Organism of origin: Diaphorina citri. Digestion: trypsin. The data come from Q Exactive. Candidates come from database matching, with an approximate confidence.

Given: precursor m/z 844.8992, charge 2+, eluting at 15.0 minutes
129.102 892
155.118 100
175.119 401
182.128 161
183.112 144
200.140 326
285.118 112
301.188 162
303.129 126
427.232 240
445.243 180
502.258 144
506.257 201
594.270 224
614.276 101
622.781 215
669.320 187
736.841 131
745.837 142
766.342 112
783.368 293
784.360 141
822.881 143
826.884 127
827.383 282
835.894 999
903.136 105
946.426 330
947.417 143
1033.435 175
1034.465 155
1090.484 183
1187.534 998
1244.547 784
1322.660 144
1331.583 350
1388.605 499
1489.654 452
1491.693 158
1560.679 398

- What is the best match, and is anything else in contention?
  KATGSGPGSYNYTTER
Match probability: 0.99

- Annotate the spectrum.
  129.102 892 n/a
155.118 100 n/a
175.119 401 y1
182.128 161 b2-H2O
183.112 144 b2-NH3
200.140 326 b2
285.118 112 n/a
301.188 162 b3
303.129 126 int. TGSG
427.232 240 b5-H2O
445.243 180 b5
502.258 144 b6
506.257 201 y4
594.270 224 y10++
614.276 101 y11-NH3++
622.781 215 y11++
669.320 187 y5
736.841 131 n/a
745.837 142 n/a
766.342 112 y6-NH3
783.368 293 y6
784.360 141 n/a
822.881 143 n/a
826.884 127 n/a
827.383 282 n/a
835.894 999 parent-H2O++
903.136 105 n/a
946.426 330 y7
947.417 143 n/a
1033.435 175 n/a
1034.465 155 n/a
1090.484 183 y9
1187.534 998 y10
1244.547 784 y11
1322.660 144 n/a
1331.583 350 y12
1388.605 499 y13
1489.654 452 y14
1491.693 158 n/a
1560.679 398 y15

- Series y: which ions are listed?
  y1, y4, y5, y6, y7, y9, y10, y11, y12, y13, y14 and y15.

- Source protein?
  Protein anoxia up-regulated (LOC103513598, A0A1S3D8S7), residues 62 to 77.

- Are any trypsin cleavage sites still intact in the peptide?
  n = 1; after K1.